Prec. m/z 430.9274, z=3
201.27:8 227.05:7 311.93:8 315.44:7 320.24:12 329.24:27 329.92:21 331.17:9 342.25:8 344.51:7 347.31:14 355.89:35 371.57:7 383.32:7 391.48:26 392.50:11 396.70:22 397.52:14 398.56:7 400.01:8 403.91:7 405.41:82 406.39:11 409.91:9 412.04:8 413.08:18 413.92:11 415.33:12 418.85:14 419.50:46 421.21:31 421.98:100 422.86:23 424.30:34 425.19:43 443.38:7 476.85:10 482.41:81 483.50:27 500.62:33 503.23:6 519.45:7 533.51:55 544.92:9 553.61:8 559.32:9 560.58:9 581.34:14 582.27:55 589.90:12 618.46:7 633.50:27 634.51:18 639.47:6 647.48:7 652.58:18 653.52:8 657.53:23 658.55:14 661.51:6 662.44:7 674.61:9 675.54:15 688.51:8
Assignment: KYPLHAVPIPR
Confidence in the match: confident
Could also be: none
PTMs: none
Calculated monoisotopic mass: 1289.7608 Da
Precursor error: -0.4 ppm
Explained intensity: 34%
Bonds covered: 5 of 10
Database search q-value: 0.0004
Precursor neutral mass: 1289.760 Da
Residues whose order the peaks leave open: P3-H5, P8-R11
Explained peaks: y4 (482.41) | y5 (581.34) | y6 (652.58) | y9^2 (500.62) | y10^2 (582.27) | b5 (639.47) | b5^2 (320.24) | b6^2 (355.89) | b7^2 (405.41) | p-H2O^3 (425.19) | y4 isotope (483.50) | y6 isotope (653.52)

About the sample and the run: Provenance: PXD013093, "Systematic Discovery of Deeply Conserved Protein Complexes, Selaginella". Sample: Selaginella moellendorffii. Sample details: run type: fraction series; material: green tissue; extract: native protein extract, size exclusion chromatography; fraction: SEC fraction 12. Cleavage enzyme: trypsin. For these measurements the instrument was Orbitrap Fusion Lumos. Fragment tolerance: 0.5 m/z.